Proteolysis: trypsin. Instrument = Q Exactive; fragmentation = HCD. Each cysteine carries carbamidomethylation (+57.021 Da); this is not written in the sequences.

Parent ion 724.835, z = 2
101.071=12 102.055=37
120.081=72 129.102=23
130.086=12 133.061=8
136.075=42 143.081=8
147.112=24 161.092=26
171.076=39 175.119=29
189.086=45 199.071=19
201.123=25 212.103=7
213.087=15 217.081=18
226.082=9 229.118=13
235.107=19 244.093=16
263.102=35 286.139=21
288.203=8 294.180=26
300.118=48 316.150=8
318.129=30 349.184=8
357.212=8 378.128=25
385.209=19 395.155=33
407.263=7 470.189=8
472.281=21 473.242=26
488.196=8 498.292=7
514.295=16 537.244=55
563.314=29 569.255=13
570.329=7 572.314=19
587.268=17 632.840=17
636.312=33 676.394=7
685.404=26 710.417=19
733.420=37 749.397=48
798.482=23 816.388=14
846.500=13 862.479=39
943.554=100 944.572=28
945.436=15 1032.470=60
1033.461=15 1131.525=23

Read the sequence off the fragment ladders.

From precursor m/z 724.835 and charge 2+, the neutral mass comes to 1447.655 Da.

Reading the y ions from the C-terminus, with water plus a proton (19.018) as the start:
y1 147.112: +128.094 = K
y2 294.180: +147.068 = F
y3 407.263: +113.083 = L/I
y4 570.329: +163.066 = Y
y6 816.388: +246.059 = tentatively D + M, order unknown
y7 945.436: +129.048 = E
y8 1032.470: +87.034 = S
y9 1131.525: +99.055 = V
Step from the final y ion to the whole peptide (MH+): 317.14 = tentatively M + W, order unknown

For the b series, read from the N-terminus and start from a proton (1.007):
b2 189.086: +188.079 = tentatively G + M, or S + T, order unknown
b3 318.129: +129.043 = E

From these steps alone: [188.079]EVSE[246.059]YLFK. L = Leu or Ile.

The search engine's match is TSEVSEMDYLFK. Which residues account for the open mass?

The gap of 188.079 is TS, calculated 188.080.
The gap of 246.059 is MD, calculated 246.067.
The whole peptide comes to 1447.654 Da, against 1447.655 measured.

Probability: 0.99
Annotated peaks: 102.055 is immonium E | 120.081 is immonium F | 129.102 is y1-H2O | 130.086 is y1-NH3 | 136.075 is immonium Y | 147.112 is y1 | 161.092 is a2 | 171.076 is b2-H2O | 189.086 is b2 | 294.180 is y2 | 300.118 is b3-H2O | 318.129 is b3 | 407.263 is y3 | 570.329 is y4 | 816.388 is y6 | 945.436 is y7 | 1032.470 is y8 | 1131.525 is y9
Likely interfering peptide: SDIGDVILVGGM[Oxidation]TR/2 at m/z 724.87, with 175.119 is y1 | 316.150 is b3 | 488.196 is b5 | 537.244 is y5 | 587.268 is b6 | 636.312 is y6 | 749.397 is y7 | 862.479 is y8